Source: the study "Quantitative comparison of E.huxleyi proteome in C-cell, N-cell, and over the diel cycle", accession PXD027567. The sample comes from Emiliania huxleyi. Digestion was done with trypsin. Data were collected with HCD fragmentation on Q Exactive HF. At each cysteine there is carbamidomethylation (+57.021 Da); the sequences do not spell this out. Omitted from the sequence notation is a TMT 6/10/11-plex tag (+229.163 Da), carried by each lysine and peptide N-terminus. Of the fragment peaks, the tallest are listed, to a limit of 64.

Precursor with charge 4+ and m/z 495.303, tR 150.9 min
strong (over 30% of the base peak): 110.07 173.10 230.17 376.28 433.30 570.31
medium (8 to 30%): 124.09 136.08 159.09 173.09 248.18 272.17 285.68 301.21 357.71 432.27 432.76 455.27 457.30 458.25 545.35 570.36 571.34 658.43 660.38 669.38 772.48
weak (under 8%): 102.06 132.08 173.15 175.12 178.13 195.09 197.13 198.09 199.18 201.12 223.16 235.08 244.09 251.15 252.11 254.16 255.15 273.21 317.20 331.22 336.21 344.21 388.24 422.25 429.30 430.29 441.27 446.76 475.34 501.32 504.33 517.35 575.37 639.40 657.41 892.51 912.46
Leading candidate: TTLLNHILTATHGK, probability 0.99
Modified residues: only the fixed ones; Molecular formula: C83[13C]8H154N22[15N]2O24; Monoisotopic mass: 1977.1777 Da; Intensity explained: 46%; Bonds covered: 11 of 13; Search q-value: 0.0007; Observed mass: 1977.183 Da; Stretches of unproven order: T9-A10
Peaks accounted for:
m/z 376.28: y1
m/z 433.30: y2
m/z 570.36: y3
m/z 285.68: y3^2
m/z 336.21: y4^2
m/z 422.25: y6^2
m/z 331.22: b1
m/z 432.27: b2
m/z 545.35: b3
m/z 658.43: b4
m/z 772.48: b5
m/z 455.27: b6^2
m/z 892.51: b6-17
m/z 446.76: b6-17^2
m/z 517.35: a3
m/z 110.07: imm. H
m/z 230.17: intact tag